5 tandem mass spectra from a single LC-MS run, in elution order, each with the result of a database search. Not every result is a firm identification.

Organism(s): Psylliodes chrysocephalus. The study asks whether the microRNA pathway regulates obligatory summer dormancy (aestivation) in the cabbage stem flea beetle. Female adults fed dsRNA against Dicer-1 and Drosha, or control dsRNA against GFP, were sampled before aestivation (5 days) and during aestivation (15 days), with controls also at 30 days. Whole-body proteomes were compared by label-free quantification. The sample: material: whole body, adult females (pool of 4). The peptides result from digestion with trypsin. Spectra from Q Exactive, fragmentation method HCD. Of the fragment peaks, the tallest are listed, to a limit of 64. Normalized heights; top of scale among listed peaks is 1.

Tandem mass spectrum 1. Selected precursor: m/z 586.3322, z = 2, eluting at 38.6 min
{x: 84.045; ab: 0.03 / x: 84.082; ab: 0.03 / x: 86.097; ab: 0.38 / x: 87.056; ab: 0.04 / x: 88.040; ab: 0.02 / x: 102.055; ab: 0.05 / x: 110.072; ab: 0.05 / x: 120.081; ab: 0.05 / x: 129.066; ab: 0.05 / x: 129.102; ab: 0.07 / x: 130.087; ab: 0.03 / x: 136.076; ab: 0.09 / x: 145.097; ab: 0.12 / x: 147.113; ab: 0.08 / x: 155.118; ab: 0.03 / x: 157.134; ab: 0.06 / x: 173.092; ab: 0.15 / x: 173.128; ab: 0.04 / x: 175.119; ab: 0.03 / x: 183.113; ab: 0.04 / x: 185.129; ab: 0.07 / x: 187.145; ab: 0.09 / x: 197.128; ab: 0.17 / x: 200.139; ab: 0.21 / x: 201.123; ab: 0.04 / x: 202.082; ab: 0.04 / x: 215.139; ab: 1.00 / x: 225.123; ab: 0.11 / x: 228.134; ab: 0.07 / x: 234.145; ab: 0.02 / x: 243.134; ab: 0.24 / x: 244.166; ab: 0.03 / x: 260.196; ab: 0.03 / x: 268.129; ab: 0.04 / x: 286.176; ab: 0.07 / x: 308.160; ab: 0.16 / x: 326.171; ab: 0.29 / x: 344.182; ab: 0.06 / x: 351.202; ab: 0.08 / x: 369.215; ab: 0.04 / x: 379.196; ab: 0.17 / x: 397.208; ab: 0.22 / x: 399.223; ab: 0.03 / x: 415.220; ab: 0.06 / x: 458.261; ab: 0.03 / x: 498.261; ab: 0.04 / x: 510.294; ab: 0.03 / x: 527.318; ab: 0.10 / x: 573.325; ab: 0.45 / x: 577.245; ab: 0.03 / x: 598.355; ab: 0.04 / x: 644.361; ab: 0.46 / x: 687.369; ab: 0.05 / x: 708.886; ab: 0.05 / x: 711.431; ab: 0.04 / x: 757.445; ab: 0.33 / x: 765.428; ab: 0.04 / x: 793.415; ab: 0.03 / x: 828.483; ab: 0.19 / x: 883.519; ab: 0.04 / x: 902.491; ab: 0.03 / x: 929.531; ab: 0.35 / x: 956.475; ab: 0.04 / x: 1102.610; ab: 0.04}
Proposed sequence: EITALAPS[Formyl]TIK, leaning, 70%; or EITALAPST[Formyl]IK, doubtful, 20%
The site of the modification is ambiguous.
Measured neutral mass: 1170.650 Da
Peak assignments (best match):
{x: 84.045; ab: 0.03; annotation: imm. E-H2O / x: 84.082; ab: 0.03; annotation: imm. K-NH3 / x: 86.097; ab: 0.38; annotation: imm. L/I / x: 87.056; ab: 0.04; annotation: none / x: 88.040; ab: 0.02; annotation: none / x: 102.055; ab: 0.05; annotation: a1 / x: 110.072; ab: 0.05; annotation: none / x: 120.081; ab: 0.05; annotation: none / x: 129.066; ab: 0.05; annotation: none / x: 129.102; ab: 0.07; annotation: y1-H2O / x: 130.087; ab: 0.03; annotation: y1-NH3 / x: 136.076; ab: 0.09; annotation: none / x: 145.097; ab: 0.12; annotation: int(TA-CO) / x: 147.113; ab: 0.08; annotation: y1 / x: 155.118; ab: 0.03; annotation: none / x: 157.134; ab: 0.06; annotation: int(AL-CO) / x: 173.092; ab: 0.15; annotation: int(TA) / x: 173.128; ab: 0.04; annotation: none / x: 175.119; ab: 0.03; annotation: none / x: 183.113; ab: 0.04; annotation: none / x: 185.129; ab: 0.07; annotation: int(AL) / x: 187.145; ab: 0.09; annotation: none / x: 197.128; ab: 0.17; annotation: none / x: 200.139; ab: 0.21; annotation: none / x: 201.123; ab: 0.04; annotation: none / x: 202.082; ab: 0.04; annotation: none / x: 215.139; ab: 1.00; annotation: a2 / x: 225.123; ab: 0.11; annotation: b2-H2O / x: 228.134; ab: 0.07; annotation: none / x: 234.145; ab: 0.02; annotation: none / x: 243.134; ab: 0.24; annotation: b2 / x: 244.166; ab: 0.03; annotation: none / x: 260.196; ab: 0.03; annotation: y2 / x: 268.129; ab: 0.04; annotation: none / x: 286.176; ab: 0.07; annotation: int(ITA) / x: 308.160; ab: 0.16; annotation: none / x: 326.171; ab: 0.29; annotation: b3-H2O / x: 344.182; ab: 0.06; annotation: b3 / x: 351.202; ab: 0.08; annotation: none / x: 369.215; ab: 0.04; annotation: none / x: 379.196; ab: 0.17; annotation: none / x: 397.208; ab: 0.22; annotation: b4-H2O / x: 399.223; ab: 0.03; annotation: none / x: 415.220; ab: 0.06; annotation: b4 / x: 458.261; ab: 0.03; annotation: y4-H2O / x: 498.261; ab: 0.04; annotation: none / x: 510.294; ab: 0.03; annotation: b5-H2O / x: 527.318; ab: 0.10; annotation: none / x: 573.325; ab: 0.45; annotation: y5 / x: 577.245; ab: 0.03; annotation: none / x: 598.355; ab: 0.04; annotation: none / x: 644.361; ab: 0.46; annotation: y6 / x: 687.369; ab: 0.05; annotation: none / x: 708.886; ab: 0.05; annotation: none / x: 711.431; ab: 0.04; annotation: none / x: 757.445; ab: 0.33; annotation: y7 / x: 765.428; ab: 0.04; annotation: none / x: 793.415; ab: 0.03; annotation: b8-H2O / x: 828.483; ab: 0.19; annotation: y8 / x: 883.519; ab: 0.04; annotation: none / x: 902.491; ab: 0.03; annotation: none / x: 929.531; ab: 0.35; annotation: y9 / x: 956.475; ab: 0.04; annotation: none / x: 1102.610; ab: 0.04; annotation: none}

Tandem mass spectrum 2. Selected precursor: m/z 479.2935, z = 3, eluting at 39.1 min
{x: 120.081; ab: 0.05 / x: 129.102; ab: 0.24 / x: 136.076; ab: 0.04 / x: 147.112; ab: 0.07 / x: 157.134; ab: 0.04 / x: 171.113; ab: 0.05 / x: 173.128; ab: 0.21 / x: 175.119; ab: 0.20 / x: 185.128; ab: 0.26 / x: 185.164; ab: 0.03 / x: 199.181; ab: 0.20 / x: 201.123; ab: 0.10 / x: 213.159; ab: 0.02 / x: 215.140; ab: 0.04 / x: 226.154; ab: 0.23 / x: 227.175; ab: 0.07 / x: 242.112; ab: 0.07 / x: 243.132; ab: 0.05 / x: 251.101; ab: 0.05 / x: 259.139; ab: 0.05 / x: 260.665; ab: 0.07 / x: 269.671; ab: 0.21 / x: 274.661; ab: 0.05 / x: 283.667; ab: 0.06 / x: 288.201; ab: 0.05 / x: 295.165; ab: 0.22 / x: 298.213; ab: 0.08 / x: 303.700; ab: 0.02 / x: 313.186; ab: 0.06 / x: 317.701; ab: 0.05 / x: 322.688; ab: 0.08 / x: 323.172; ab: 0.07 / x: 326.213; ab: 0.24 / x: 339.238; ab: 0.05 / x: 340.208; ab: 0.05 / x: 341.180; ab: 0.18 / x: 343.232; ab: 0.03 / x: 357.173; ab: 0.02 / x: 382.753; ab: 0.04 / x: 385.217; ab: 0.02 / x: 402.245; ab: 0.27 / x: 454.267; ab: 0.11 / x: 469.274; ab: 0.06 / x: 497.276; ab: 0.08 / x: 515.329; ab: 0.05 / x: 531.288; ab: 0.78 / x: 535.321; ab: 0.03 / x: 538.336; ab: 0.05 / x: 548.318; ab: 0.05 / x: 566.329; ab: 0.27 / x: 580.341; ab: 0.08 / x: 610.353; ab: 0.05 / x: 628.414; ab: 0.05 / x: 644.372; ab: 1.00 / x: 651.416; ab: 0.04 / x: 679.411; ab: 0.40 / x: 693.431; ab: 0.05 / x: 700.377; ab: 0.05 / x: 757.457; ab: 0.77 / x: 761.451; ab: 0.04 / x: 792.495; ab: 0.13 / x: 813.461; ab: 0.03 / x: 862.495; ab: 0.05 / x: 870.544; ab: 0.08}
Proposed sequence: PKPGSVILLENLR, confident, 99%
PTMs: none
Molecular formula: C65H114N18O18
Protein match: Phosphoglycerate kinase (PSYICH_LOCUS11783, A0A9P0D9P9)
Residues: 138-150
Measured neutral mass: 1434.859 Da
Peak assignments:
{x: 120.081; ab: 0.05; annotation: none / x: 129.102; ab: 0.24; annotation: none / x: 136.076; ab: 0.04; annotation: none / x: 147.112; ab: 0.07; annotation: none / x: 157.134; ab: 0.04; annotation: none / x: 171.113; ab: 0.05; annotation: none / x: 173.128; ab: 0.21; annotation: none / x: 175.119; ab: 0.20; annotation: y1 / x: 185.128; ab: 0.26; annotation: none / x: 185.164; ab: 0.03; annotation: int(VI-CO) / x: 199.181; ab: 0.20; annotation: int(IL-CO) / x: 201.123; ab: 0.10; annotation: none / x: 213.159; ab: 0.02; annotation: int(VI) / x: 215.140; ab: 0.04; annotation: int(LE-CO) / x: 226.154; ab: 0.23; annotation: b2 / x: 227.175; ab: 0.07; annotation: int(IL) / x: 242.112; ab: 0.07; annotation: int(PGS) / x: 243.132; ab: 0.05; annotation: int(LE) / x: 251.101; ab: 0.05; annotation: none / x: 259.139; ab: 0.05; annotation: none / x: 260.665; ab: 0.07; annotation: none / x: 269.671; ab: 0.21; annotation: none / x: 274.661; ab: 0.05; annotation: b6-H2O^2 / x: 283.667; ab: 0.06; annotation: b6^2 / x: 288.201; ab: 0.05; annotation: y2 / x: 295.165; ab: 0.22; annotation: none / x: 298.213; ab: 0.08; annotation: none / x: 303.700; ab: 0.02; annotation: none / x: 313.186; ab: 0.06; annotation: none / x: 317.701; ab: 0.05; annotation: none / x: 322.688; ab: 0.08; annotation: y5^2 / x: 323.172; ab: 0.07; annotation: none / x: 326.213; ab: 0.24; annotation: none / x: 339.238; ab: 0.05; annotation: none / x: 340.208; ab: 0.05; annotation: b7^2 / x: 341.180; ab: 0.18; annotation: int(PGSV) / x: 343.232; ab: 0.03; annotation: none / x: 357.173; ab: 0.02; annotation: none / x: 382.753; ab: 0.04; annotation: none / x: 385.217; ab: 0.02; annotation: y3-NH3 / x: 402.245; ab: 0.27; annotation: y3 / x: 454.267; ab: 0.11; annotation: int(PGSVI) / x: 469.274; ab: 0.06; annotation: none / x: 497.276; ab: 0.08; annotation: none / x: 515.329; ab: 0.05; annotation: none / x: 531.288; ab: 0.78; annotation: y4 / x: 535.321; ab: 0.03; annotation: none / x: 538.336; ab: 0.05; annotation: a6 / x: 548.318; ab: 0.05; annotation: b6-H2O / x: 566.329; ab: 0.27; annotation: b6 / x: 580.341; ab: 0.08; annotation: none / x: 610.353; ab: 0.05; annotation: none / x: 628.414; ab: 0.05; annotation: none / x: 644.372; ab: 1.00; annotation: y5 / x: 651.416; ab: 0.04; annotation: a7 / x: 679.411; ab: 0.40; annotation: b7 / x: 693.431; ab: 0.05; annotation: none / x: 700.377; ab: 0.05; annotation: none / x: 757.457; ab: 0.77; annotation: y6 / x: 761.451; ab: 0.04; annotation: none / x: 792.495; ab: 0.13; annotation: b8 / x: 813.461; ab: 0.03; annotation: none / x: 862.495; ab: 0.05; annotation: none / x: 870.544; ab: 0.08; annotation: y7}

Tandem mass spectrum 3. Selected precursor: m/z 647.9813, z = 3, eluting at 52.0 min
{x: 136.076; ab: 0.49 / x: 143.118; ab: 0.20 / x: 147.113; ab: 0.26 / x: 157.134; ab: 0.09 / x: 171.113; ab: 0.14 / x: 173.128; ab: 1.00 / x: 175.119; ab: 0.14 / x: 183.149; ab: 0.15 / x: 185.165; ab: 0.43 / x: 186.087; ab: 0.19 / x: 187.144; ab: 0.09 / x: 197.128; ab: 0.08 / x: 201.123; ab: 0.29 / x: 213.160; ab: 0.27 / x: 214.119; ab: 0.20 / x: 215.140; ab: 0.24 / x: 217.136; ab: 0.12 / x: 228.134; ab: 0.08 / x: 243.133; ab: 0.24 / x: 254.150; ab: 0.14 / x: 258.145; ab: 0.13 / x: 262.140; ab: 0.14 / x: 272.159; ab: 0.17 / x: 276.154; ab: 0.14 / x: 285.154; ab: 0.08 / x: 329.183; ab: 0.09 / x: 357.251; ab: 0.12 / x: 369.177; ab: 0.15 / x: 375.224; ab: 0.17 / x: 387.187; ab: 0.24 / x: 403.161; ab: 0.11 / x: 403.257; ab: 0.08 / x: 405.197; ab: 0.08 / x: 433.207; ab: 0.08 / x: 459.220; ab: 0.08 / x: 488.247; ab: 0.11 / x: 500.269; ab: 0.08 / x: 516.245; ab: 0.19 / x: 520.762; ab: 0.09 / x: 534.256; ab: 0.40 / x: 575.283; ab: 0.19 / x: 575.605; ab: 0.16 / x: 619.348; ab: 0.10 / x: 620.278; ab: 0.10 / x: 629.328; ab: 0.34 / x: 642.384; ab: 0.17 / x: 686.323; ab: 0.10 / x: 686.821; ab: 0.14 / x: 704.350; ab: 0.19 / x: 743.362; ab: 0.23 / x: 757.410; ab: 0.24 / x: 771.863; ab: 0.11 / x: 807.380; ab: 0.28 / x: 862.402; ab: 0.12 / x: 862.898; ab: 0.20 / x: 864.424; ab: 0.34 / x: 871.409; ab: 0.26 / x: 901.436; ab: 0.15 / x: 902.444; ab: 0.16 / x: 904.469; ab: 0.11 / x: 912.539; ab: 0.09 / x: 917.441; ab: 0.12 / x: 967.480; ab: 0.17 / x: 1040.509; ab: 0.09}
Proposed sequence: SIQATDLSEASIEAVEEK + a sodium ion in place of a proton (+21.982 Da) (site open), fairly confident, 90%
Protein match: ADF-H domain-containing protein (PSYICH_LOCUS6932, A0A9P0CVM0)
Residues: 124-141
Measured neutral mass: 1940.922 Da
Peak assignments:
{x: 136.076; ab: 0.49; annotation: none / x: 143.118; ab: 0.20; annotation: none / x: 147.113; ab: 0.26; annotation: y1 / x: 157.134; ab: 0.09; annotation: none / x: 171.113; ab: 0.14; annotation: none / x: 173.128; ab: 1.00; annotation: a2 / x: 175.119; ab: 0.14; annotation: none / x: 183.149; ab: 0.15; annotation: none / x: 185.165; ab: 0.43; annotation: none / x: 186.087; ab: 0.19; annotation: none / x: 187.144; ab: 0.09; annotation: none / x: 197.128; ab: 0.08; annotation: none / x: 201.123; ab: 0.29; annotation: b2 / x: 213.160; ab: 0.27; annotation: none / x: 214.119; ab: 0.20; annotation: none / x: 215.140; ab: 0.24; annotation: none / x: 217.136; ab: 0.12; annotation: none / x: 228.134; ab: 0.08; annotation: none / x: 243.133; ab: 0.24; annotation: none / x: 254.150; ab: 0.14; annotation: int(ASI-H2O) / x: 258.145; ab: 0.13; annotation: y2-H2O / x: 262.140; ab: 0.14; annotation: none / x: 272.159; ab: 0.17; annotation: int(ASI) / x: 276.154; ab: 0.14; annotation: y2 / x: 285.154; ab: 0.08; annotation: none / x: 329.183; ab: 0.09; annotation: b3 / x: 357.251; ab: 0.12; annotation: none / x: 369.177; ab: 0.15; annotation: none / x: 375.224; ab: 0.17; annotation: none / x: 387.187; ab: 0.24; annotation: y3-H2O / x: 403.161; ab: 0.11; annotation: none / x: 403.257; ab: 0.08; annotation: none / x: 405.197; ab: 0.08; annotation: y3 / x: 433.207; ab: 0.08; annotation: none / x: 459.220; ab: 0.08; annotation: none / x: 488.247; ab: 0.11; annotation: y9^2 / x: 500.269; ab: 0.08; annotation: none / x: 516.245; ab: 0.19; annotation: none / x: 520.762; ab: 0.09; annotation: none / x: 534.256; ab: 0.40; annotation: none / x: 575.283; ab: 0.19; annotation: none / x: 575.605; ab: 0.16; annotation: none / x: 619.348; ab: 0.10; annotation: none / x: 620.278; ab: 0.10; annotation: none / x: 629.328; ab: 0.34; annotation: none / x: 642.384; ab: 0.17; annotation: none / x: 686.323; ab: 0.10; annotation: y6-H2O / x: 686.821; ab: 0.14; annotation: none / x: 704.350; ab: 0.19; annotation: y6 / x: 743.362; ab: 0.23; annotation: none / x: 757.410; ab: 0.24; annotation: none / x: 771.863; ab: 0.11; annotation: y14^2 / x: 807.380; ab: 0.28; annotation: y15^2 / x: 862.402; ab: 0.12; annotation: y16-H2O^2 / x: 862.898; ab: 0.20; annotation: y16-NH3^2 / x: 864.424; ab: 0.34; annotation: none / x: 871.409; ab: 0.26; annotation: y16^2 / x: 901.436; ab: 0.15; annotation: none / x: 902.444; ab: 0.16; annotation: none / x: 904.469; ab: 0.11; annotation: y8 / x: 912.539; ab: 0.09; annotation: none / x: 917.441; ab: 0.12; annotation: none / x: 967.480; ab: 0.17; annotation: none / x: 1040.509; ab: 0.09; annotation: none}

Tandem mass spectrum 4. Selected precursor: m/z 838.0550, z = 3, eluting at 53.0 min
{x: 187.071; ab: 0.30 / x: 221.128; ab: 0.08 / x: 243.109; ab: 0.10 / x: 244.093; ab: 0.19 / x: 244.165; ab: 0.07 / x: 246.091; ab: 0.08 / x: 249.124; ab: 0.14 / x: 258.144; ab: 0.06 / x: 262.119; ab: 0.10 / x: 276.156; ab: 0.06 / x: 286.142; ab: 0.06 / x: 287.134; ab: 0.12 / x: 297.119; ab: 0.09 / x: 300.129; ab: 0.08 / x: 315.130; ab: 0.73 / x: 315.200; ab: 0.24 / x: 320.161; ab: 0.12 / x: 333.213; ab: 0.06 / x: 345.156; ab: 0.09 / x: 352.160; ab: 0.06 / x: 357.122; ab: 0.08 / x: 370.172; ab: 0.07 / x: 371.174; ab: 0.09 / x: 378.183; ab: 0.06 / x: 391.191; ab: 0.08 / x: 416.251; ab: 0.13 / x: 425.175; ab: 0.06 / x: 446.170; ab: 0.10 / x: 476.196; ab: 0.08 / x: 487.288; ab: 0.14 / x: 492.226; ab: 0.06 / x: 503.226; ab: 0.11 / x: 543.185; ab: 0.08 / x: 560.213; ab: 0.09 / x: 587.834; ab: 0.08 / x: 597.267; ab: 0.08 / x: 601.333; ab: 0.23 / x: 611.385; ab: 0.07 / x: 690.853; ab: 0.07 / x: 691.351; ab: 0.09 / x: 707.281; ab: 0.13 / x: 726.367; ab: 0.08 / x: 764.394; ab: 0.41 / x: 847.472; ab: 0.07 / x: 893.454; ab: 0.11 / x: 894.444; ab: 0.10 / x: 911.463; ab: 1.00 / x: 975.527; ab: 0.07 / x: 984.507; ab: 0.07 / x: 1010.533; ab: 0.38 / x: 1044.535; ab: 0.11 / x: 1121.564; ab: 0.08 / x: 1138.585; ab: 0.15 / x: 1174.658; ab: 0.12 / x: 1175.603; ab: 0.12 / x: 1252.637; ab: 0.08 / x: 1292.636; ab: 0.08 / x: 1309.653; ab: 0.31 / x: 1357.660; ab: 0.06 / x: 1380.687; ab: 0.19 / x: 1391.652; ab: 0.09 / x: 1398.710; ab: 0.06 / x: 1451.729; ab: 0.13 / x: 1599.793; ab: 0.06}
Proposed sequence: none found
Measured neutral mass: 2511.143 Da

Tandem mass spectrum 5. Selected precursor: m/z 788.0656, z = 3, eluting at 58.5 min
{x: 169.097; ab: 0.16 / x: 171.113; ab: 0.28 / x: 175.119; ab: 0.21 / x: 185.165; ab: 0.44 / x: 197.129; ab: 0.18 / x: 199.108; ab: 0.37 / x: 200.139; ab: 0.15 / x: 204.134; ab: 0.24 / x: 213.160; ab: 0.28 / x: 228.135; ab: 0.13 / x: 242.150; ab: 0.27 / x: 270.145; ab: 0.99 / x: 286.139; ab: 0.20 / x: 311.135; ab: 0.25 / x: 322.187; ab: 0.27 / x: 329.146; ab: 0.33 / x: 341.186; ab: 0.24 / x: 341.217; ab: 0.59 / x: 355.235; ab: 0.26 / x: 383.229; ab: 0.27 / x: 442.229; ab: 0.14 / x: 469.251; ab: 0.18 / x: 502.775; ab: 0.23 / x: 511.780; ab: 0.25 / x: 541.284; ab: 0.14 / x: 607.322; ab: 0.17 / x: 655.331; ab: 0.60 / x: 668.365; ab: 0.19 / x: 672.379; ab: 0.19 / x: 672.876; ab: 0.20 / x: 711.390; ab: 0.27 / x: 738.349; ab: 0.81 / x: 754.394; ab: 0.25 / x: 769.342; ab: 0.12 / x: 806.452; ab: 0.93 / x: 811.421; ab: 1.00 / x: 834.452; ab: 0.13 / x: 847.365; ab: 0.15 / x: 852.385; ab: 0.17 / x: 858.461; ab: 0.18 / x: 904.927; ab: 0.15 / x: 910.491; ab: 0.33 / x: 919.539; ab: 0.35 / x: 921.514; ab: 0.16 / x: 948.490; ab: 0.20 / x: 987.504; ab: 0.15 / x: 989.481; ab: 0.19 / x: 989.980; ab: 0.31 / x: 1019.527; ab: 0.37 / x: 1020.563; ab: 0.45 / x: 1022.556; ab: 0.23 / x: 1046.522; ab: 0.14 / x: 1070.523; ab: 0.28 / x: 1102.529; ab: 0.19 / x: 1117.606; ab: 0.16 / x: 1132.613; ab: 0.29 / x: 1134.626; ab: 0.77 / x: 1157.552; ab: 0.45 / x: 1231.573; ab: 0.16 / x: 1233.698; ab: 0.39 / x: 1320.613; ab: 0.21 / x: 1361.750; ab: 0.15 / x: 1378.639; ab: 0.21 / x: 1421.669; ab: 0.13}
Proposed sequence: TPAIGIDLGTTYSC[Carbamidomethyl]VGVWQHGK as its M+2 isotope, confident, 99%
PTMs: carbamidomethylation on C14
Molecular formula: C105H162N28O32S
Protein match: Heat shock protein 70 (PSYICH_LOCUS4921, A0A9P0GBN2)
Residues: 4-25
Measured neutral mass: 2361.175 Da (M+2 peak)
Peak assignments:
{x: 169.097; ab: 0.16; annotation: none / x: 171.113; ab: 0.28; annotation: a2 / x: 175.119; ab: 0.21; annotation: none / x: 185.165; ab: 0.44; annotation: none / x: 197.129; ab: 0.18; annotation: none / x: 199.108; ab: 0.37; annotation: b2 / x: 200.139; ab: 0.15; annotation: none / x: 204.134; ab: 0.24; annotation: y2 / x: 213.160; ab: 0.28; annotation: none / x: 228.135; ab: 0.13; annotation: none / x: 242.150; ab: 0.27; annotation: a3 / x: 270.145; ab: 0.99; annotation: b3 / x: 286.139; ab: 0.20; annotation: int(GID) / x: 311.135; ab: 0.25; annotation: none / x: 322.187; ab: 0.27; annotation: none / x: 329.146; ab: 0.33; annotation: none / x: 341.186; ab: 0.24; annotation: none / x: 341.217; ab: 0.59; annotation: none / x: 355.235; ab: 0.26; annotation: a4 / x: 383.229; ab: 0.27; annotation: b4 / x: 442.229; ab: 0.14; annotation: none / x: 469.251; ab: 0.18; annotation: y4 / x: 502.775; ab: 0.23; annotation: none / x: 511.780; ab: 0.25; annotation: none / x: 541.284; ab: 0.14; annotation: none / x: 607.322; ab: 0.17; annotation: none / x: 655.331; ab: 0.60; annotation: y5 / x: 668.365; ab: 0.19; annotation: b7 / x: 672.379; ab: 0.19; annotation: none / x: 672.876; ab: 0.20; annotation: none / x: 711.390; ab: 0.27; annotation: none / x: 738.349; ab: 0.81; annotation: none / x: 754.394; ab: 0.25; annotation: y6 / x: 769.342; ab: 0.12; annotation: none / x: 806.452; ab: 0.93; annotation: none / x: 811.421; ab: 1.00; annotation: y7 / x: 834.452; ab: 0.13; annotation: none / x: 847.365; ab: 0.15; annotation: none / x: 852.385; ab: 0.17; annotation: none / x: 858.461; ab: 0.18; annotation: none / x: 904.927; ab: 0.15; annotation: none / x: 910.491; ab: 0.33; annotation: y8 / x: 919.539; ab: 0.35; annotation: none / x: 921.514; ab: 0.16; annotation: b10-H2O / x: 948.490; ab: 0.20; annotation: none / x: 987.504; ab: 0.15; annotation: none / x: 989.481; ab: 0.19; annotation: y18^2 / x: 989.980; ab: 0.31; annotation: y18^2 M+1 / x: 1019.527; ab: 0.37; annotation: none / x: 1020.563; ab: 0.45; annotation: none / x: 1022.556; ab: 0.23; annotation: b11-H2O / x: 1046.522; ab: 0.14; annotation: none / x: 1070.523; ab: 0.28; annotation: y9 / x: 1102.529; ab: 0.19; annotation: none / x: 1117.606; ab: 0.16; annotation: none / x: 1132.613; ab: 0.29; annotation: none / x: 1134.626; ab: 0.77; annotation: none / x: 1157.552; ab: 0.45; annotation: y10 / x: 1231.573; ab: 0.16; annotation: none / x: 1233.698; ab: 0.39; annotation: none / x: 1320.613; ab: 0.21; annotation: y11 / x: 1361.750; ab: 0.15; annotation: none / x: 1378.639; ab: 0.21; annotation: none / x: 1421.669; ab: 0.13; annotation: y12}